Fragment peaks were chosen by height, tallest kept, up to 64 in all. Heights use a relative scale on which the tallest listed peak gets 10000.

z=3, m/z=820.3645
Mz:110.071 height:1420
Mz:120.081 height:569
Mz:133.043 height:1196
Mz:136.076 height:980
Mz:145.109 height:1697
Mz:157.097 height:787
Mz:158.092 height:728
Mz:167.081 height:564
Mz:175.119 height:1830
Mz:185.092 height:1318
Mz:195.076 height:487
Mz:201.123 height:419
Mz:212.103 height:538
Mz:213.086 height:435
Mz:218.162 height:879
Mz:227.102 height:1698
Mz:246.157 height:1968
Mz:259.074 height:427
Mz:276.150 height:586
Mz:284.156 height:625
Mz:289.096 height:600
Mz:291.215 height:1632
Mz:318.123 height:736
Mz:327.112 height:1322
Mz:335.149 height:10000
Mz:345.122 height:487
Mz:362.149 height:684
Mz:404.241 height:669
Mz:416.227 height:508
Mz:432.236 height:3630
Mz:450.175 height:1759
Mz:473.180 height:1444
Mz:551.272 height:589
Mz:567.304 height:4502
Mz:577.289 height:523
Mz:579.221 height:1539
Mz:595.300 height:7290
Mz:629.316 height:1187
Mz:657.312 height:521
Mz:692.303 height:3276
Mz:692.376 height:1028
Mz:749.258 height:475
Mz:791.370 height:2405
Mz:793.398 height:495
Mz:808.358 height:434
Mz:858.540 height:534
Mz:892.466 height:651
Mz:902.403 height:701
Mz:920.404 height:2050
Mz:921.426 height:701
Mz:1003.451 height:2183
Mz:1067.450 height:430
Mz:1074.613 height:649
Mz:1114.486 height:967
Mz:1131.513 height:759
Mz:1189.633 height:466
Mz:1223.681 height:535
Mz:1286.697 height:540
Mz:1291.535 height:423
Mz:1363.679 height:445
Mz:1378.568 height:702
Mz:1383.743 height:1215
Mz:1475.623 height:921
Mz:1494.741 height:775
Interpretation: [iTRAQ4plex]-TWYPEVPSC[Carbamidomethyl]QM[Oxidation]EVLEDC[Carbamidomethyl]R
Match confidence: firm, 99%
PTMs: an iTRAQ 4-plex tag on the N-terminus, carbamidomethylation on C9, oxidation on M11 and carbamidomethylation on C17
Chemical formula: C102[13C]3H159N26[15N]O35S3
Monoisotopic mass: 2458.0725 Da
Error: -0.3 ppm
Explained intensity: 73%
Backbone bonds with an ion: 10 of 17
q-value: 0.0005
Protein: Zona pellucida sperm-binding protein 3 receptor (Zp3r, Q60736)
Location: 501-518
Observed mass: 2458.072 Da
Order not shown by the fragments: P4-Q10, M11-E12
Fragment ions:
Mz:110.071 height:1420 ann:?
Mz:120.081 height:569 ann:?
Mz:133.043 height:1196 ann:imm. C(cam)
Mz:136.076 height:980 ann:imm. Y
Mz:145.109 height:1697 ann:tag ion
Mz:157.097 height:787 ann:internal PS-CO
Mz:158.092 height:728 ann:y1-NH3
Mz:167.081 height:564 ann:internal PS-H2O
Mz:175.119 height:1830 ann:y1
Mz:185.092 height:1318 ann:internal PS
Mz:195.076 height:487 ann:?
Mz:201.123 height:419 ann:?
Mz:212.103 height:538 ann:?
Mz:213.086 height:435 ann:?
Mz:218.162 height:879 ann:a1
Mz:227.102 height:1698 ann:internal PE
Mz:246.157 height:1968 ann:b1
Mz:259.074 height:427 ann:?
Mz:276.150 height:586 ann:?
Mz:284.156 height:625 ann:?
Mz:289.096 height:600 ann:internal C[Carbamidomethyl]Q
Mz:291.215 height:1632 ann:?
Mz:318.123 height:736 ann:y2-NH3
Mz:327.112 height:1322 ann:internal PSC[Carbamidomethyl]-H2O
Mz:335.149 height:10000 ann:y2
Mz:345.122 height:487 ann:internal PSC[Carbamidomethyl]
Mz:362.149 height:684 ann:?
Mz:404.241 height:669 ann:a2
Mz:416.227 height:508 ann:?
Mz:432.236 height:3630 ann:b2
Mz:450.175 height:1759 ann:y3
Mz:473.180 height:1444 ann:internal PSC[Carbamidomethyl]Q
Mz:551.272 height:589 ann:?
Mz:567.304 height:4502 ann:a3
Mz:577.289 height:523 ann:b3-H2O
Mz:579.221 height:1539 ann:y4
Mz:595.300 height:7290 ann:b3
Mz:629.316 height:1187 ann:?
Mz:657.312 height:521 ann:?
Mz:692.303 height:3276 ann:y5
Mz:692.376 height:1028 ann:?
Mz:749.258 height:475 ann:internal PSC[Carbamidomethyl]QM[Oxidation]E
Mz:791.370 height:2405 ann:y6
Mz:793.398 height:495 ann:?
Mz:808.358 height:434 ann:?
Mz:858.540 height:534 ann:?
Mz:892.466 height:651 ann:?
Mz:902.403 height:701 ann:y7-H2O
Mz:920.404 height:2050 ann:?
Mz:921.426 height:701 ann:?
Mz:1003.451 height:2183 ann:y8-CH4SO
Mz:1067.450 height:430 ann:y8
Mz:1074.613 height:649 ann:?
Mz:1114.486 height:967 ann:?
Mz:1131.513 height:759 ann:y9-CH4SO
Mz:1189.633 height:466 ann:?
Mz:1223.681 height:535 ann:?
Mz:1286.697 height:540 ann:?
Mz:1291.535 height:423 ann:y10-CH4SO
Mz:1363.679 height:445 ann:?
Mz:1378.568 height:702 ann:y11-CH4SO
Mz:1383.743 height:1215 ann:?
Mz:1475.623 height:921 ann:y12-CH4SO
Mz:1494.741 height:775 ann:?

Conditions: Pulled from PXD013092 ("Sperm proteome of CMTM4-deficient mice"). The sample was sourced from Mus musculus. The sample: material: sperm; itraq mix: Cmtm4 knockout and wild type. enzyme=trypsin. The data come from Q Exactive.